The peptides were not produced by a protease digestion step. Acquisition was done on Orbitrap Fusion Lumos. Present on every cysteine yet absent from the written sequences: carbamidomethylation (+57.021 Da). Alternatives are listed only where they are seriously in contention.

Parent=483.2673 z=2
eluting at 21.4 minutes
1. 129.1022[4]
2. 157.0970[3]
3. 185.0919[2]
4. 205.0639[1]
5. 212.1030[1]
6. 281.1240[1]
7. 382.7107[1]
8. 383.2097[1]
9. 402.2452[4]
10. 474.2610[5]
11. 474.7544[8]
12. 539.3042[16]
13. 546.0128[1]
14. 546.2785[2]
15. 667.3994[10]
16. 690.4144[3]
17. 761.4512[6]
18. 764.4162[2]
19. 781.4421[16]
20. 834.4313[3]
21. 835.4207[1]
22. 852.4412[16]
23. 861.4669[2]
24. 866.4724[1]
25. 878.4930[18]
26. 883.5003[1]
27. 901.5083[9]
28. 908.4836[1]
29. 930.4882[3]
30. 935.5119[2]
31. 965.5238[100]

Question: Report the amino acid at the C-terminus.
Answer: Leucine or isoleucine, L/I.

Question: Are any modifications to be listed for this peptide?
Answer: No, none to report.

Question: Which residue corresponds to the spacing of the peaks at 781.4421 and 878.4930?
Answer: The spacing of 97.0509 matches proline (P), whose residue mass is 97.0528.

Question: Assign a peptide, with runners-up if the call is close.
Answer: SPNKHNRL
Est. probability: 99%

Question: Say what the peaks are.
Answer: 157.0970 a2, 185.0919 b2, 281.1240 b3-H2O, 382.7107 y6-NH3^2+, 402.2452 y3, 474.2610 parent-H2O^2+, 474.7544 parent-NH3^2+, 539.3042 y4, 546.2785 b5-H2O, 667.3994 y5, 764.4162 y6-NH3, 781.4421 y6, 834.4313 b7, 861.4669 y7-NH3, 878.4930 y7, 965.5238 parent

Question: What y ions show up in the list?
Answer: y3, y4, y5, y6 and y7.

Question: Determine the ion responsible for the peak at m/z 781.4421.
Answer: m/z 781.4421 corresponds to y6, i.e. the last 6 residues (NKHNRL), charge 1+.

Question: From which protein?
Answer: Elongation factor 2 (EEF2, P13639), residues 595 to 602.

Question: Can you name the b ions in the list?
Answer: b2 and b7.